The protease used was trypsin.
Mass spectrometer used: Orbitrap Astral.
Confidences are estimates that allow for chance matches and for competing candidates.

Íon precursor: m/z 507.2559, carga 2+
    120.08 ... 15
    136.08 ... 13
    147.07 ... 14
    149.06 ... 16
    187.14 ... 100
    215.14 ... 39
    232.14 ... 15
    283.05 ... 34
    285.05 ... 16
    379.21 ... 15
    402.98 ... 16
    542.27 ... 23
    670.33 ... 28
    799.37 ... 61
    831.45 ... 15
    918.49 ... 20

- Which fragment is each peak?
  m/z 232.14: y2
m/z 379.21: y3
m/z 542.27: y4
m/z 670.33: y5
m/z 799.37: y6
m/z 215.14: b2
m/z 187.14: a2
m/z 120.08: immonium F
m/z 136.08: immonium Y

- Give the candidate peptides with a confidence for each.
  TLEQYFGR
Posterior probability: 0.99

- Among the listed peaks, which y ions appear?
  y2, y3, y4, y5 and y6.

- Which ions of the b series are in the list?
  b2.

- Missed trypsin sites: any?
  None.

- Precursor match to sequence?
  Referenced to the computed m/z of 507.2562, the error is -0.5 ppm.